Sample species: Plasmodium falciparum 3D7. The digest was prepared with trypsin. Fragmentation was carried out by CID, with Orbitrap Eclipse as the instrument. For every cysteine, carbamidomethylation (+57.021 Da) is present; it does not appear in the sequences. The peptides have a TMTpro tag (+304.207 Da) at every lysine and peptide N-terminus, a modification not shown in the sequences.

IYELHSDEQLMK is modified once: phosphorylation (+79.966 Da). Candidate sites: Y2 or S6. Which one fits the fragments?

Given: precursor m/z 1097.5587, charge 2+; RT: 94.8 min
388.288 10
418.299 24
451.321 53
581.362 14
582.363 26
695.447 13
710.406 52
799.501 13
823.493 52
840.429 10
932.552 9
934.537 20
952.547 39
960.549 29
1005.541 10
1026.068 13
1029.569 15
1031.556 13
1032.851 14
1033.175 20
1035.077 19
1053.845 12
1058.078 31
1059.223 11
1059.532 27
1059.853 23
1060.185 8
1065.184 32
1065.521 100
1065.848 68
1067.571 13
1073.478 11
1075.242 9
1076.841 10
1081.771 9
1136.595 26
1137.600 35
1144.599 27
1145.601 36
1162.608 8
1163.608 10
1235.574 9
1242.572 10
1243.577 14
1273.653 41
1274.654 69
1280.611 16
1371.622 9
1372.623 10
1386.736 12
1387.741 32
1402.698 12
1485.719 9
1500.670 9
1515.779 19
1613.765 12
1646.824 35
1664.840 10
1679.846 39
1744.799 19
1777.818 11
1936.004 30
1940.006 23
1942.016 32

The residue carrying it is S6: IYELHS(ph)DEQLMK. The modification must be on S6, not on Y2, to fit b2+ at 581.362, b3+ at 710.406 and b5+ at 960.549.

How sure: 0.99
Identified fragments: 418.30 b1+, 451.32 y1+, 581.36 b2+, 582.36 y2+, 695.45 y3+, 710.41 b3+, 823.49 b4+, 932.55 a5+, 934.54 y5-H2O+, 952.55 y5+, 960.55 b5+, 1029.57 b6-H3PO4+, 1067.57 y6+, 1136.60 y7-H3PO4+, 1137.60 y7-H3PO4+ iso1, 1144.60 b7-H3PO4+, 1145.60 b7-H3PO4+ iso1, 1242.57 b7+, 1243.58 b7+ iso1, 1273.65 b8-H3PO4+, 1371.62 b8+, 1372.62 b8+ iso1, 1386.74 y9-H3PO4+, 1515.78 y10-H3PO4+, 1613.77 y10+